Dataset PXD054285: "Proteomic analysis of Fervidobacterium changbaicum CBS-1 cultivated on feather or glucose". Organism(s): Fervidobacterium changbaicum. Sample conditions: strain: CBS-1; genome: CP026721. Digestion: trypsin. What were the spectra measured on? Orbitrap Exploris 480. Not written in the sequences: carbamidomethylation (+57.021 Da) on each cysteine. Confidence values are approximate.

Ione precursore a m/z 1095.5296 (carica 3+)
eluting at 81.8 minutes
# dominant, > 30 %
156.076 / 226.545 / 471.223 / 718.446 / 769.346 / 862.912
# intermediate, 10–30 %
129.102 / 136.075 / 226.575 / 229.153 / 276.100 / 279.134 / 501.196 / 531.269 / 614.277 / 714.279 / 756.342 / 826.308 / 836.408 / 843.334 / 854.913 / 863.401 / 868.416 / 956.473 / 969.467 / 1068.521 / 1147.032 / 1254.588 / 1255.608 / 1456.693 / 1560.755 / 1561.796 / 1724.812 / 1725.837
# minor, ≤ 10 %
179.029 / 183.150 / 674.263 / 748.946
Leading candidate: KLISYIPQNNMEEPPFEGEVTVPNSSDIH, 0.90
Modified residues: none | Elemental formula: C145H222N36O49S | Precursor error: -1.1 ppm | Explained intensity: 49% | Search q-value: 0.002 | Protein's organism: Fervidobacterium changbaicum | Neutral mass: 3283.567 Da | Specificity: one end was not made by the enzyme
Peak identities:
156.076 → y1
471.223 → y4
769.346 → y7
868.416 → y8
969.467 → y9
1068.521 → y10
1254.588 → y12
1724.812 → y16
862.912 → y16++
718.446 → b6
1560.755 → b13
501.196 → PNSSD internal
614.277 → PNSSDI internal
136.075 → imm(Y)